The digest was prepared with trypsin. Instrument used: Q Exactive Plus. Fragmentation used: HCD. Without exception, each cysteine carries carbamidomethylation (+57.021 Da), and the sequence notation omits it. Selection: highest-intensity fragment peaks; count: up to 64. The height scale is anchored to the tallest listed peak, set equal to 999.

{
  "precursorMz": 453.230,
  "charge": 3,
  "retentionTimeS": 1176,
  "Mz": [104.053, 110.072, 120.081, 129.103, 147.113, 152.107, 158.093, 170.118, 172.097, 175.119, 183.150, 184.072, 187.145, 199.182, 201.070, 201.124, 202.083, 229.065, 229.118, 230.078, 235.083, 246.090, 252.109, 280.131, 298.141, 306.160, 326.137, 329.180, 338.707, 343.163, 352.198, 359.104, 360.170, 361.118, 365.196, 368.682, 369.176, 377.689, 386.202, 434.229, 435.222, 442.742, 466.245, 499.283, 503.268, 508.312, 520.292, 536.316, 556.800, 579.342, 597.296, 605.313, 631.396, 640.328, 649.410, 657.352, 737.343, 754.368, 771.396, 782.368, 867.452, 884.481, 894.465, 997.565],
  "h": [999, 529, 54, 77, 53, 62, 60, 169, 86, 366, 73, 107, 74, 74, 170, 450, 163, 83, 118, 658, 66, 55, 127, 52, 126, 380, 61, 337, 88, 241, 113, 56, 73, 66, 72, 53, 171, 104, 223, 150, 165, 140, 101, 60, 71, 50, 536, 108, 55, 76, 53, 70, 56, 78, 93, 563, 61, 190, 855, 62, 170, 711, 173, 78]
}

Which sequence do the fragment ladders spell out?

Taking the precursor at m/z 453.230 with its charge of 3+, we get a neutral mass of 1356.668 Da.

Reading the y ions from the C-terminus, with water plus a proton (19.018) as the start:
y1 175.119: +156.101 = R
y2 306.160: +131.041 = M
y(n) 520.292: +214.132 = a gap that could be L/I + T
y(n) 657.352: +137.060 = H
y(n) 771.396: +114.044 = N
y(n) 884.481: +113.085 = L/I
y(n) 997.565: +113.084 = L/I
From the end of the y ladder to the whole peptide (MH+): 360.11 = a stretch of undetermined residues

Stepping through the b ions from the N-terminus, beginning from a proton (1.007):
b2 246.090: +245.083 = a gap that could be M + N
b3 361.118: +115.028 = D

These steps get as far as <245.083>DLLNH<214.132>MR, leaving the gaps open. Each L may be isoleucine.

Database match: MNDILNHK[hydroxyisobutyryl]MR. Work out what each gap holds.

The gap of 245.083 is MN, calculated 245.083.
The gap of 214.132 is K[hydroxyisobutyryl], calculated 214.132.
Its calculated mass is 1356.664 Da, and the precursor gives 1356.668.

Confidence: 0.90
Fragment matches: imm M (104.053), imm H (110.072), y1-NH3 (158.093), y1 (175.119), int(DI-CO) (201.124), int(ND-CO) (202.083), b2-NH3 (229.065), int(DI) (229.118), int(ND) (230.078), b2 (246.090), int(NH) (252.109), y2 (306.160), y4++ (329.180), int(NDI) (343.163), int(HK[hydroxyisobutyryl]) (352.198), b3 (361.118), int(LNH) (365.196), y5-NH3++ (377.689), y5++ (386.202), y6-NH3++ (434.229), y6++ (442.742), int(NHK[hydroxyisobutyryl]) (466.245), y7++ (499.283), y3-NH3 (503.268), y3 (520.292), y8++ (556.800), y9-NH3++ (605.313), y4-NH3 (640.328), y4 (657.352), y5-NH3 (754.368), y5 (771.396), y6-NH3 (867.452), y6 (884.481), y7 (997.565)